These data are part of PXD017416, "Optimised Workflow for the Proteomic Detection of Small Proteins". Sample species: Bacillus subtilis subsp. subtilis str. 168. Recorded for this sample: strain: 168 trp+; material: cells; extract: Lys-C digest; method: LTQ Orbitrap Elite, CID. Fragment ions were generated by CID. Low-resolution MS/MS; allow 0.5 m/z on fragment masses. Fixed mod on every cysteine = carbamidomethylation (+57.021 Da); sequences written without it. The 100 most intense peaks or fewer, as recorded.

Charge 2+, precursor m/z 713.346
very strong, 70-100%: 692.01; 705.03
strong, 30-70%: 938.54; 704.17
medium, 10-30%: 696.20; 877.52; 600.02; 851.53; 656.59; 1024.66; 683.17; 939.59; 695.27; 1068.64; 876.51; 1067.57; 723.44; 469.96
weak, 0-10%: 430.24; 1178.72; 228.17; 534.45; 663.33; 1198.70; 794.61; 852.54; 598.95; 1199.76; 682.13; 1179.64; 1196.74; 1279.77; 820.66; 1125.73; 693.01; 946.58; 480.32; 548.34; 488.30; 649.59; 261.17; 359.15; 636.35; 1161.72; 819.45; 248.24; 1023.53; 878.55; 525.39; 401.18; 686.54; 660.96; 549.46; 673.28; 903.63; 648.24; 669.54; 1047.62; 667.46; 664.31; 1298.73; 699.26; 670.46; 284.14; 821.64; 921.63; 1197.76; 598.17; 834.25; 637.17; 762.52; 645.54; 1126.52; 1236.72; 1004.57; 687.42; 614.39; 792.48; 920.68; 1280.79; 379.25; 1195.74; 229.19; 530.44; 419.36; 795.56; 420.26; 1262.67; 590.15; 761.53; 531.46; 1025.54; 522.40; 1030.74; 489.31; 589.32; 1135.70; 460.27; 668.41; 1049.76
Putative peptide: [+43.0058]-AIMESGASRTMTK
ID confidence: 0.85
Modified residues: carbamylation on the N-terminus; Formula: C56H100N18O21S2; Protein match: Para-nitrobenzyl esterase (pnbA, P37967); Position in protein: 211-223; Protein's organism: Bacillus subtilis; Precursor neutral mass: 1424.677 Da; Residues the ladder does not order: none
Assigned peaks: {"228.17": "b2", "248.24": "y2", "359.15": "b3", "379.25": "y3", "460.27": "a4", "469.96": "y9²⁺", "480.32": "y4", "488.30": "b4", "489.31": "b4 M+1", "534.45": "y10²⁺", "600.02": "y11²⁺", "614.39": "b6-H2O", "636.35": "y5", "656.59": "y12²⁺", "704.17": "prec-H2O²⁺", "723.44": "y6", "794.61": "y7", "795.56": "y7 M+1", "851.53": "y8", "852.54": "y8 M+1", "938.54": "y9", "939.59": "y9 M+1", "946.58": "b9", "1047.62": "b10", "1067.57": "y10", "1178.72": "b11", "1179.64": "b11 M+1", "1198.70": "y11", "1199.76": "y11 M+1", "1262.67": "b12-NH3", "1279.77": "b12", "1280.79": "b12 M+1"}